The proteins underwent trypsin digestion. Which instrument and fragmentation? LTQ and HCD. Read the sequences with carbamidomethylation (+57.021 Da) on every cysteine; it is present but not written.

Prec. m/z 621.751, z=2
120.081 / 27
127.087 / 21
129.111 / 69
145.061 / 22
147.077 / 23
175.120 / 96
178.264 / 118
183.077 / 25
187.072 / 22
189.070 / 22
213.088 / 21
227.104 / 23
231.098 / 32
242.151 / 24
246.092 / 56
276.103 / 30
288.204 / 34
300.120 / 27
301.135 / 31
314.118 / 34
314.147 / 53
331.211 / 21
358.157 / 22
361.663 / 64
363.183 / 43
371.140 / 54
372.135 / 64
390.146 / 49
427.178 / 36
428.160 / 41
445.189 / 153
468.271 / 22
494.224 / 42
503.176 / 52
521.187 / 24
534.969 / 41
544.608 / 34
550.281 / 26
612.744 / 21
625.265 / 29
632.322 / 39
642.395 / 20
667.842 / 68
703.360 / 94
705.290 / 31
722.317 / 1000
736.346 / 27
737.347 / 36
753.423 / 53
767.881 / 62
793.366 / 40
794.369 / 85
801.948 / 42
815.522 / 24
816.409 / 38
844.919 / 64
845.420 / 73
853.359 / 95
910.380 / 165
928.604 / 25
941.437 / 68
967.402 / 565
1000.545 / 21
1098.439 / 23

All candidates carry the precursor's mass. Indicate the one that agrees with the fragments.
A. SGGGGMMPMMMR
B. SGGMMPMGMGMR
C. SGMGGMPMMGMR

C: SGMGGMPMMGMR. Matched b and y ions: 3 for A, 6 for B and 14 for C.

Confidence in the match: very strong, 99%
Assigned peaks: 175.12 -> y1, 363.18 -> y3, 494.22 -> y4, 625.27 -> y5, 722.32 -> y6, 361.66 -> y6++, 853.36 -> y7, 910.38 -> y8, 967.40 -> y9, 1098.44 -> y10, 145.06 -> b2, 276.10 -> b3, 390.15 -> b5, 521.19 -> b6, 705.29 -> y6-NH3, 372.14 -> b5-H2O, 503.18 -> b6-H2O, 612.74 -> parent-H2O++, 189.07 -> int. GM, 246.09 -> int. GMG